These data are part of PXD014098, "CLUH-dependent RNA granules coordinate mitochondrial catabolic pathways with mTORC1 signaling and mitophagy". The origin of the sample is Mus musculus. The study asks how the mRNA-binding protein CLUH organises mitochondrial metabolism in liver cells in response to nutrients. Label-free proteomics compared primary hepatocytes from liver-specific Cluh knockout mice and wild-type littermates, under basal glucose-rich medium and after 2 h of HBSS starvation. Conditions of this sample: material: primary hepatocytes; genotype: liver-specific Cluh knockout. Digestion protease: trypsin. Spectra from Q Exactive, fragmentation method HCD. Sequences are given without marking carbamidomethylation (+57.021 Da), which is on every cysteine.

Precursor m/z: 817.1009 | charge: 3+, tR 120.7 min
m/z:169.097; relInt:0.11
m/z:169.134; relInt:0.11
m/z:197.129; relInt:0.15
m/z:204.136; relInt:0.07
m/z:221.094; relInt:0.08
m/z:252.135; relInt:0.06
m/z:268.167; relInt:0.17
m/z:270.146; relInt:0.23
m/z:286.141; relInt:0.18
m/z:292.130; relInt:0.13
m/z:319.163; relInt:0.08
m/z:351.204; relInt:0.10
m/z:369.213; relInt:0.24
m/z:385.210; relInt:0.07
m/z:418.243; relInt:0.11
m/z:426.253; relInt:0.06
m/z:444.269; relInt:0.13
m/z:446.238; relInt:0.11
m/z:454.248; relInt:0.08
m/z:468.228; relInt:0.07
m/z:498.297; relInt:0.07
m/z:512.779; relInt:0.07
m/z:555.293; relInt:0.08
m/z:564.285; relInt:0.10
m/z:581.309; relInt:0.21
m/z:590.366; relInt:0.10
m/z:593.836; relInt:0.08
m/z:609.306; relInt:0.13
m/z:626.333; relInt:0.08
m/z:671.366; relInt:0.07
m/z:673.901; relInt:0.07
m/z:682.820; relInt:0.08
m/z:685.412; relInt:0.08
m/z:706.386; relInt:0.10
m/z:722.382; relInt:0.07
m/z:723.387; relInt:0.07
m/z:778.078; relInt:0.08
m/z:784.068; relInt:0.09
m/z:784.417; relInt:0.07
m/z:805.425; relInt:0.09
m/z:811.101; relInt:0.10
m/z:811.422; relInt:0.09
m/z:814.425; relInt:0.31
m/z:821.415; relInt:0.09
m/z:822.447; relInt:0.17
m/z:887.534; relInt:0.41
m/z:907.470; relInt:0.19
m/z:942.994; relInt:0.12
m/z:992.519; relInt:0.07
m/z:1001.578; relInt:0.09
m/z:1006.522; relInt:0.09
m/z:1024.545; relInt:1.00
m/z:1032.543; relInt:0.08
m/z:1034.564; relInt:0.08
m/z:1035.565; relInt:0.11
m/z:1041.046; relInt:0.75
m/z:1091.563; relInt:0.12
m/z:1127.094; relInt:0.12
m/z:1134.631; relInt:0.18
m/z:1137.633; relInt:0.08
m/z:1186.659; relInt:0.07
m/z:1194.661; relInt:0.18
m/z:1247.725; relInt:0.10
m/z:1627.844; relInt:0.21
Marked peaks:
y5: 590.366
y8 +PSL: 887.534
y8(2+): 444.269
y9 +N: 1001.578
y11 +GQ: 1186.659
y11(2+): 593.836
y13(2+) +QE: 722.382
y15 +PS: 1627.844
y15(2+): 814.425
y16(2+) +W: 907.470
y17(2+) +A: 942.994
y18(2+) +V: 992.519
y19(2+) +P: 1041.046
y20(2+) +T: 1091.563
y21(2+) +A: 1127.094
b2 +VP: 197.129
b3 +A: 268.167
b4 +T: 369.213
b8: 822.447
y15-18(2+): 805.425
y19-17(2+): 1032.543
b4-18: 351.204
a2: 169.134
prec-18(3+): 811.101
prec-17(3+): 811.422
int(PA): 169.097
int(PAT-18): 252.135
int(PAT): 270.146
int(PSLS): 385.210
int(PVAW): 454.248
Possible peptides:
#1 VPATPVAWPSQEGQNPSLSSIRK - 99%
Molecular formula: C108H173N31O34
Calculated monoisotopic mass: 2448.2761 Da
Precursor error: +1.9 ppm
Matched intensity: 53%
Cleavages seen: 12 of 22
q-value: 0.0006
Protein: Carbamoyl-phosphate synthase [ammonia], mitochondrial (Cps1, Q8C196)
Protein's organism: Mus musculus
Observed mass: 2448.281 Da
Peptide ends: one end was not made by the enzyme
Stretches of unproven order: V1-P2, P9-S10, Q11-E12, G13-Q14, P16-L18, S19-K23